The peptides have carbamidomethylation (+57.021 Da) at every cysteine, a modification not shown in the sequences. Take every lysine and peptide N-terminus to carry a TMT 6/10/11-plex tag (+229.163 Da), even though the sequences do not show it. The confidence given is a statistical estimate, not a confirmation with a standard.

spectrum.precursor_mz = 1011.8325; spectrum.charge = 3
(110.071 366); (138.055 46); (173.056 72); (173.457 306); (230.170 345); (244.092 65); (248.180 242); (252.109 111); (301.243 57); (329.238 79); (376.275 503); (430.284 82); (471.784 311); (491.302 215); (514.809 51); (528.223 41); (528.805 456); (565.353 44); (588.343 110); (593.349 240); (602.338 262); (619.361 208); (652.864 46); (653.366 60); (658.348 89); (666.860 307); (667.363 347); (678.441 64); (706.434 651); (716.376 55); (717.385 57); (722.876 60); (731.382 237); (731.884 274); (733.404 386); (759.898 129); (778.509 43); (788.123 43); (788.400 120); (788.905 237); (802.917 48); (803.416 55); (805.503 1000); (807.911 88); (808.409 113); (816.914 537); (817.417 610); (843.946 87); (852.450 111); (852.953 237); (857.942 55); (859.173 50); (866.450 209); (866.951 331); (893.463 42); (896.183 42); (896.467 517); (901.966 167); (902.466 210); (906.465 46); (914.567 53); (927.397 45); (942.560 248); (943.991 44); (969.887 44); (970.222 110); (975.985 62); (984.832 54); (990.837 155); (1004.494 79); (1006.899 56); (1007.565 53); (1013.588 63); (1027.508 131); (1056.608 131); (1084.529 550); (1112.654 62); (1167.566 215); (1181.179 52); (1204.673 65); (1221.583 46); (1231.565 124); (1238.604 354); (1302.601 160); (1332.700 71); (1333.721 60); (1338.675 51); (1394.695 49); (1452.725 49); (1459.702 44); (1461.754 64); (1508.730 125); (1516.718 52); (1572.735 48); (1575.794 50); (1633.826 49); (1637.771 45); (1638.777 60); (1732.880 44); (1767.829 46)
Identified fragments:
y(1)+	376.28
y(2)+	491.30
y(3)+	619.36
y(4)+	733.40
y(5)+	896.47
y(6)+	1027.51
y(7)+	1084.53
y(8)+	1231.57
y(9)+	1302.60
y(13)+	1572.74
b(1)+	329.24
b(2)+	430.28
b(3)+	593.35
b(4)+	706.43
b(5)+	805.50
b(6)+	942.56
b(6)++	471.78
b(7)+	1056.61
b(7)++	528.81
b(8)++	602.34
b(9)++	666.86
b(10)+	1461.75
b(10)++	731.38
b(11)++	759.90
b(12)+	1575.79
b(12)++	788.40
b(13)++	816.91
b(14)++	866.45
b(15)++	901.97
y(4)-NH3+	716.38
y(8)-CH4SO+	1167.57
y(9)-CH4SO+	1238.60
y(11)-CH4SO+	1394.70
y(13)-CH4SO+	1508.73
y(14)-CH4SO+	1637.77
b(9)-NH3++	658.35
b(13)-H2O++	807.91
b(14)-NH3++	857.94
a(1)+	301.24
a(3)+	565.35
a(4)+	678.44
a(6)+	914.57
internal-QD	244.09
internal-HN	252.11
internal-HNFE	528.22
imm H	110.07
tag ion	230.17
b(9)++ isotope	667.36
b(10)++ isotope	731.88
b(13)-H2O++ isotope	808.41
b(13)++ isotope	817.42
b(14)++ isotope	866.95
b(15)++ isotope	902.47
y(14)-CH4SO+ isotope	1638.78
Suggested sequence: VTYLVHNFEEGGGVAM[Oxidation]GMYNQDK
Est. probability: 99%
PTMs: oxidation on M16 | Monoisotopic mass: 3032.4778 Da | Share of listed intensity explained: 78% | Cleavages seen: 22 of 22 | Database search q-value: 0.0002 | Observed mass: 3032.476 Da | Residues the ladder does not order: none

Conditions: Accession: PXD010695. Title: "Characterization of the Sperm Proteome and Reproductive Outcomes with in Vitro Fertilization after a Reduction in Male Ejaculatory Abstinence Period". This one is from Homo sapiens. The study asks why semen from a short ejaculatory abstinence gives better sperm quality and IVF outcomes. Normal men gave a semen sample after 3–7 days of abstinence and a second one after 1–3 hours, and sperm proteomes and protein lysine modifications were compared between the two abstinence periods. Conditions of this sample: material: sperm from semen; clinical group: normal. Proteins were cut into peptides with trypsin. How were the spectra acquired? On Orbitrap Fusion, using HCD.